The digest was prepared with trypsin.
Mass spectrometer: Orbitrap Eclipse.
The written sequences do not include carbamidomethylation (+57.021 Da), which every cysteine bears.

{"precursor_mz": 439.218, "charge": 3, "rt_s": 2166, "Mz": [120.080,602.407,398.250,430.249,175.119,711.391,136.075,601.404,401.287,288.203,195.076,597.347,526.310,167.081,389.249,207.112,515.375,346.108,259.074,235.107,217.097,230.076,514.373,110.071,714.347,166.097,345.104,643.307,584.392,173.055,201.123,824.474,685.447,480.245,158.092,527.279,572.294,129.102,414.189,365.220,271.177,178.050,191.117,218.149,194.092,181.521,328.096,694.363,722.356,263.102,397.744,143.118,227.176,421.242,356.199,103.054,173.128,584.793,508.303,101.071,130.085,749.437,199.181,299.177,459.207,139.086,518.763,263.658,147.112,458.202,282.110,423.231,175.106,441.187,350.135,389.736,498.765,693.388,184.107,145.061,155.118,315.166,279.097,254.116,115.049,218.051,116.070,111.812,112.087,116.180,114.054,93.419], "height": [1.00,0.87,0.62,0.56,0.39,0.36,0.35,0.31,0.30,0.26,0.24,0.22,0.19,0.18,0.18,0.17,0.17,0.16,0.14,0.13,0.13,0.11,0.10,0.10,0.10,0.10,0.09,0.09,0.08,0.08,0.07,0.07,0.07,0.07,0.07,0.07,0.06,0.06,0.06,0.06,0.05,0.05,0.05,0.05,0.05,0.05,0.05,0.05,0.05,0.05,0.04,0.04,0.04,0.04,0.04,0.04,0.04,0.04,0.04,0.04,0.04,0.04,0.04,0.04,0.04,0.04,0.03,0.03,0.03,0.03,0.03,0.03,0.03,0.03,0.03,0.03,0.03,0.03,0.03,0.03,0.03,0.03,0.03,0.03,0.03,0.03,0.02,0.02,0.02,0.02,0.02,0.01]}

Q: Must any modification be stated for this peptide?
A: No reportable modification.

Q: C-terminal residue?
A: Arginine, i.e. R.

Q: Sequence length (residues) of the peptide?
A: 12 residues.

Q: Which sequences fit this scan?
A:
#1 FDGGDLNAHTIR [secure, 99%]

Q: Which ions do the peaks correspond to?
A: 110.071 -> Imm-H, 112.087 -> Imm-R-17, 120.080 -> Imm-F, 158.092 -> y1-17, 175.119 -> y1, 230.076 -> DGG internal, 235.107 -> a2, 263.102 -> b2, 263.658 -> y4^2, 271.177 -> y2-17, 288.203 -> y2, 299.177 -> y5^2, 345.104 -> DGGD internal, 356.199 -> y6^2, 389.249 -> y3, 498.765 -> y9^2, 508.303 -> y4-18, 518.763 -> y10-17^2, 526.310 -> y4, 527.279 -> y10^2, 584.793 -> y11^2, 597.347 -> y5, 694.363 -> y6-17, 711.391 -> y6, 824.474 -> y7